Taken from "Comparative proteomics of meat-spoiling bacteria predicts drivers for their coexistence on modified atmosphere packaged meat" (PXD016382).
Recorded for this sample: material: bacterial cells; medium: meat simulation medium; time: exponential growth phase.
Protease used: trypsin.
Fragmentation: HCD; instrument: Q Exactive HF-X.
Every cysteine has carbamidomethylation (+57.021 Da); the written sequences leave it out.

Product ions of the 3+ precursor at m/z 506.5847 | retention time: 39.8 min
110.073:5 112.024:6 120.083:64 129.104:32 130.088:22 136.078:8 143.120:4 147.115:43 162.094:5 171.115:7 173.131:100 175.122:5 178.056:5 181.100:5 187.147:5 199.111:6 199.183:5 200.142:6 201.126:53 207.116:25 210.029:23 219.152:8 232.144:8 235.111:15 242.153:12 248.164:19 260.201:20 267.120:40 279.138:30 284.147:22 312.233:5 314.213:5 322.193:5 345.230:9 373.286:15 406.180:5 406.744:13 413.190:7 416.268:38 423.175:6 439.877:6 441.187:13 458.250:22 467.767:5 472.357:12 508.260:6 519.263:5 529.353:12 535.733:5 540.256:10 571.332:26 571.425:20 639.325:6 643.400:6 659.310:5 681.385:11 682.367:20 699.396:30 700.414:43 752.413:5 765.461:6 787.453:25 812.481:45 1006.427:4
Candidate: LSPTIDEHDFN(deam)TK
Chance of being right: 35%
Labelled peaks:
- imm H, 110.073
- imm F, 120.083
- y1-H2O, 129.104
- y1-NH3, 130.088
- y1, 147.115
- a2, 173.131
- b2, 201.126
- y2, 248.164
- y11+++, 439.877
- y11++, 659.310
- y8, 1006.427